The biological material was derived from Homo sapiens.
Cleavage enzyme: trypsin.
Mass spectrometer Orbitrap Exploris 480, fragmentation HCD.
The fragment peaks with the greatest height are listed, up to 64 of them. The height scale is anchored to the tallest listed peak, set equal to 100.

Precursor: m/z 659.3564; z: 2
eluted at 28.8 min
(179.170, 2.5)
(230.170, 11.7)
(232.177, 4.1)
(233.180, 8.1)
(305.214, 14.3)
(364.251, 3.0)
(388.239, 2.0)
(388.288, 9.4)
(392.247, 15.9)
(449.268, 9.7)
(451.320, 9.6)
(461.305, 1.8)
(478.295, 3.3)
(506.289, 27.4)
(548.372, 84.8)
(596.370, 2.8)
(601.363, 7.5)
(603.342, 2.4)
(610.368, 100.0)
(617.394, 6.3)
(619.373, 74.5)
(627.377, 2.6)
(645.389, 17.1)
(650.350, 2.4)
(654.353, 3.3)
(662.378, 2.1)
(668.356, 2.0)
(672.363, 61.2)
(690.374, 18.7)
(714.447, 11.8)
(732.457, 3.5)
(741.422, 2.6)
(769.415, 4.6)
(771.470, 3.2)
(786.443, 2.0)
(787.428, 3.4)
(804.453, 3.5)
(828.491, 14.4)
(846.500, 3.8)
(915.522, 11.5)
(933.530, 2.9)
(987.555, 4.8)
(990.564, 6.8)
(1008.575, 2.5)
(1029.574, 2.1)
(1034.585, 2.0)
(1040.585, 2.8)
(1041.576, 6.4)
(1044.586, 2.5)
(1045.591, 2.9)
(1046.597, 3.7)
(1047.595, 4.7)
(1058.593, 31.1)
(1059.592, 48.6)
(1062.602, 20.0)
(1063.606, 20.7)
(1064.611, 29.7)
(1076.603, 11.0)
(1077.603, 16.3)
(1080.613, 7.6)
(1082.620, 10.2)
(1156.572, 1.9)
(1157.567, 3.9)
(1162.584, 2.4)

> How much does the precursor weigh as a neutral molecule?
The value is 1316.698 Da, the product of (m/z − 1.00728) and 2.

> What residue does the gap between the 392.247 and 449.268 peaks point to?
The difference is 57.021, which corresponds to glycine (G), residue mass 57.021.

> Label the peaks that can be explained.
451.32 -> y1 +K[TMTpro], 548.37 -> y2 +P, 392.25 -> b1 +[TMTpro]-S, 449.27 -> b2 +G, 506.29 -> b3 +G, 603.34 -> b4 +P, 617.39 -> y3-H3PO4, 714.45 -> y4-H3PO4, 771.47 -> y5-H3PO4, 828.49 -> y6-H3PO4, 672.36 -> b5-H3PO4, 769.42 -> b6-H3PO4, 364.25 -> a1, 478.30 -> a3, 610.37 -> precursor-H3PO4^2, 650.35 -> precursor-H2O^2, 305.21 -> whole tag

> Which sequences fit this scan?
[TMTpro]-SGGPS[Phospho]PK[TMTpro]
Assignment confidence: near certain

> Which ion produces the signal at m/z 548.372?
For m/z 548.372, the assignment is y2: the last 2 residues (PK), charge 1+.

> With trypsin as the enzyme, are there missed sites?
None.